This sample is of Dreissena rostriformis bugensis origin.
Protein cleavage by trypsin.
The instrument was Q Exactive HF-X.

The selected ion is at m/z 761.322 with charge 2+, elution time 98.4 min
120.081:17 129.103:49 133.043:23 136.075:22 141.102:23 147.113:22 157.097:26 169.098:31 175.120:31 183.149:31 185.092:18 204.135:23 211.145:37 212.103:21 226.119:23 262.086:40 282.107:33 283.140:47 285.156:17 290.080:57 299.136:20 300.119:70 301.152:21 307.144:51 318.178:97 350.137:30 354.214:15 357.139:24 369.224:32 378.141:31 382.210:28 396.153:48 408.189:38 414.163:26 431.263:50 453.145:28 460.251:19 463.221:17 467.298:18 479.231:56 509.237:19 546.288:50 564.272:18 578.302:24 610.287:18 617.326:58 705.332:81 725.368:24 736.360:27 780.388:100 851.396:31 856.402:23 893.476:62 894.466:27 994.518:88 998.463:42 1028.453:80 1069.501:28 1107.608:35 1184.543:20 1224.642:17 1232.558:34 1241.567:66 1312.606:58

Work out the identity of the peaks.
175.120 y1 +R, 460.251 y4 +TPS, 736.360 y6 +FE, 851.396 y7 +D, 998.463 y8 +F, 1069.501 y9 +A, 1232.558 y10 +Y, 290.080 b2 +C(+57.02)E, 453.145 b3 +Y, 133.043 a1, 262.086 a2, 120.081 immonium F, 136.075 immonium Y

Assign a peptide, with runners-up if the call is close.
C(+57.02)EYAFDFETPSR
Posterior probability: 99%
Likely interfering peptide: LPAGGVGDMFVATC(+57.02)K/2 at m/z 761.88, with 147.113 y1, 211.145 b2, 307.144 y2, 408.189 y3, 479.231 y4, 578.302 y5, 725.368 y6, 856.402 y7, 1028.453 y9, 1184.543 y11, 1241.567 y12, 1312.606 y13